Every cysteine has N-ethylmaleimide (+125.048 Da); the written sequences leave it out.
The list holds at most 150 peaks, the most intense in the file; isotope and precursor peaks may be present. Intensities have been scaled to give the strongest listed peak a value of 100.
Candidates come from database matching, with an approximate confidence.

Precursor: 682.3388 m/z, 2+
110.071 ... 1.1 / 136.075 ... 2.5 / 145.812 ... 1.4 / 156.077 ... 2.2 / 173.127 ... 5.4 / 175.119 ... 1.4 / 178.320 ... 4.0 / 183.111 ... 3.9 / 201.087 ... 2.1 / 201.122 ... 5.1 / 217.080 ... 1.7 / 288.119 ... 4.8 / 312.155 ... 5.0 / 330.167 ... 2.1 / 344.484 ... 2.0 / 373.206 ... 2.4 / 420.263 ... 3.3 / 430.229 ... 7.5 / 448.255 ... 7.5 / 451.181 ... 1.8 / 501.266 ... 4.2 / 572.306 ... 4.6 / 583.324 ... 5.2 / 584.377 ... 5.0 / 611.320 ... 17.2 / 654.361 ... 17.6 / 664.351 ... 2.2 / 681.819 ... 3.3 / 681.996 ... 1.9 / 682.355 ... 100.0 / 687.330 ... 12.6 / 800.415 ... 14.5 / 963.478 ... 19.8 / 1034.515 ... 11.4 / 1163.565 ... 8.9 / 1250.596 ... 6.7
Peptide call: LSEAYLDAAGPEK (99%)
PTMs: none
Chemical formula: C60H94N14O22
Share of listed intensity explained: 42%
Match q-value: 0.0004
Neutral mass: 1362.663 Da
Order taken from the database: P11-K13
Fragment matches: y(3) 373.206, y(4) 430.229, y(5) 501.266, y(6) 572.306, y(7) 687.330, y(8) 800.415, y(9) 963.478, y(10) 1034.515, y(11) 1163.565, y(12) 1250.596, b(2) 201.122, b(3) 330.167, b(2)-H2O 183.111, b(3)-H2O 312.155, a(2) 173.127, int. EA 201.087, int. SE 217.080, int. SEA 288.119, int. SEAY 451.181, Y immonium 136.075

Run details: Species listed for the study: Yarrowia lipolytica and Rhodotorula toruloides. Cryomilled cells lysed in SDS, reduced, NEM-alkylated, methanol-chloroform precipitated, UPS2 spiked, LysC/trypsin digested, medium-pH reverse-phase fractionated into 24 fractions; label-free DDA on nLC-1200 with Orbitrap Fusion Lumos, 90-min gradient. The sample: strain: IFO0880; material: cells; method: label-free data-dependent acquisition, Orbitrap Fusion Lumos. Protease used: trypsin. Frag. method: HCD.